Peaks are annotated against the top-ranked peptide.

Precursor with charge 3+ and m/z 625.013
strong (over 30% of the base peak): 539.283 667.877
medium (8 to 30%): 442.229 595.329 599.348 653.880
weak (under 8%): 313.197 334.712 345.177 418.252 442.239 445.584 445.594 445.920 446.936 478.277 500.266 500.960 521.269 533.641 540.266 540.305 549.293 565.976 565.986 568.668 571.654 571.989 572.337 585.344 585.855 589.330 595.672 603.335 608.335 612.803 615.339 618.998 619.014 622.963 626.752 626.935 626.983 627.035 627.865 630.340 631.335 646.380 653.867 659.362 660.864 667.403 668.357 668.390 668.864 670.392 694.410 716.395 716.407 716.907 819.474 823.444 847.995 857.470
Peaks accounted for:
mz,ion
345.177,y(4)
442.229,y(5) +P
539.283,y(6) +P
823.444,y(17)++
667.403,b(6)
418.252,b(8)++ +PA
599.348,b(12)++
667.877,b(13)++ +H
716.407,b(14)++ +P
521.269,y(6)-H2O
659.362,b(13)-NH3++
619.014,precursor-H2O+++
500.266,internal PPPAH
716.907,b(14)++ isotope
Call: ARPVSRPAPPPAHPPPSAA (0.90)
Modified residues: none
Formula: C84H133N27O22
Theoretical neutral mass: 1872.0118 Da
Bond coverage: 7 of 18
Protein match: Coiled-coil-helix-coiled-coil-helix domain containing 10 (Chchd10, Q7TNL9)
Organism: Mus musculus
Neutral mass: 1872.017 Da
Order taken from the database: A1-R2, P3-R6, P7-A8, P9-A12, P16-A19

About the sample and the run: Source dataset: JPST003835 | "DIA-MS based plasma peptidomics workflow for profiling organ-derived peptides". The sample was taken from Mus musculus. Proteolytic digestion was not part of the sample preparation. MS instrument: timsTOF HT.